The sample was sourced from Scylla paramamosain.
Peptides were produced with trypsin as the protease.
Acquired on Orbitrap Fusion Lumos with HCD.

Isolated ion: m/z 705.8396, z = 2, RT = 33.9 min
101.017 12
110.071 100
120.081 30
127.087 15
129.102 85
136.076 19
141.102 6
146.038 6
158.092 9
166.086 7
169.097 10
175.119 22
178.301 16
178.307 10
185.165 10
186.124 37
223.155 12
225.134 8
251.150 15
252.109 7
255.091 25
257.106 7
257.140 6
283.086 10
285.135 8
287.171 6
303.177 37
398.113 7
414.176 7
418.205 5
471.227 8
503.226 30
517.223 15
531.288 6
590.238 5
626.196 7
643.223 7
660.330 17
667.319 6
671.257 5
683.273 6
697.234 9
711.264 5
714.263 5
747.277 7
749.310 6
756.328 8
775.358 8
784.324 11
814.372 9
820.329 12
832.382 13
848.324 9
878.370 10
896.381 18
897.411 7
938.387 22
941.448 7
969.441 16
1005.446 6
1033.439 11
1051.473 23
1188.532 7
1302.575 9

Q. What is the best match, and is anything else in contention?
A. GKTEGM[+15.9949]EFHIVF
Reliability: very strong
Also possible: -

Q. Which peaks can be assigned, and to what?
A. imm(H) 110.071, b2 186.124, imm(F) 120.081, b8 896.381, b9-CH4SO 969.441, b9^2+ 517.223, b8-CH4SO 832.382, b9 1033.439, b8-H2O 878.370, b2-NH3 169.097, y1 166.086, int EFH 414.176, b7 749.310, b3 287.171, a9 1005.446

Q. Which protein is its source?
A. Tyrosinase copper-binding domain-containing protein (O3P69_015331, A0AAW0T4M2), residues 626 to 637 (shared; other genes: 1).